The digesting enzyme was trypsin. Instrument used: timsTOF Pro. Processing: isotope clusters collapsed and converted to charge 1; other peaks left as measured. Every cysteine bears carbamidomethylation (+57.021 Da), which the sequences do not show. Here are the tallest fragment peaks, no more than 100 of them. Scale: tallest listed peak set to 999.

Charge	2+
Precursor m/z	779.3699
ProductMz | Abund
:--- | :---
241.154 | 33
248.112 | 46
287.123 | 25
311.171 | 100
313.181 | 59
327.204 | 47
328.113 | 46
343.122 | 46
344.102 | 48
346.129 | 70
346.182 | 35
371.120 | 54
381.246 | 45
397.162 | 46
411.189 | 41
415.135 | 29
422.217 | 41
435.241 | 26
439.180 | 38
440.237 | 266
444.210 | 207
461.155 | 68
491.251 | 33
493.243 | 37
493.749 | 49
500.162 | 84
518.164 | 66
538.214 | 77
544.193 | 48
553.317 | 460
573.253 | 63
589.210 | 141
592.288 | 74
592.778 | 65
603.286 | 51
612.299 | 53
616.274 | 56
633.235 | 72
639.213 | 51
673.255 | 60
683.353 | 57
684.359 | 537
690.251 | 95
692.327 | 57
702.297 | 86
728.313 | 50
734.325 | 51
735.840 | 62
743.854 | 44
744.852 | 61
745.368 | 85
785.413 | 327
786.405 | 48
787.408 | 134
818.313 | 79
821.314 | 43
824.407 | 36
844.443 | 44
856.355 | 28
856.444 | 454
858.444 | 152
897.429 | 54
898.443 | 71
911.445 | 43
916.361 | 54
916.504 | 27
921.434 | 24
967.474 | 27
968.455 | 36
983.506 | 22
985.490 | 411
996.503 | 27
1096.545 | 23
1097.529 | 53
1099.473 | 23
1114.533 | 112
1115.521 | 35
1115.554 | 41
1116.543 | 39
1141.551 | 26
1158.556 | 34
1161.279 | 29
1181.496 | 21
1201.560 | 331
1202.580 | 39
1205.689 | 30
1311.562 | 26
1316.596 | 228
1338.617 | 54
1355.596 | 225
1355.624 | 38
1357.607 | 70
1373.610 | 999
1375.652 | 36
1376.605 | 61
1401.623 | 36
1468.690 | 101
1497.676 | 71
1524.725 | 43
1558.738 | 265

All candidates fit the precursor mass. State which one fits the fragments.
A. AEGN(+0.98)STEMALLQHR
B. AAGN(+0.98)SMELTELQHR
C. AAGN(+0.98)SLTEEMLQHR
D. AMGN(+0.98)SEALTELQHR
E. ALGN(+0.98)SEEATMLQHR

E

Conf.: 0.99
Annotated peaks:
m/z 346.18: int. TML
m/z 440.24: y3
m/z 444.21: b5
m/z 461.16: int. N(+0.98)SEE
m/z 493.24: y8(2+)
m/z 553.32: y4
m/z 573.25: b6
m/z 592.29: y10-H2O(2+)
m/z 592.78: y10-NH3(2+)
m/z 684.36: y5
m/z 692.33: b13(2+)
m/z 702.30: b7
m/z 743.85: y13(2+)
m/z 785.41: y6
m/z 856.36: b9-H2O
m/z 856.44: y7
m/z 967.47: y8-H2O
m/z 968.46: y8-NH3
m/z 985.49: y8
m/z 1114.53: y9
m/z 1201.56: y10
m/z 1316.60: y11
m/z 1355.60: y12-H2O
m/z 1373.61: y12
m/z 1468.69: y13-H2O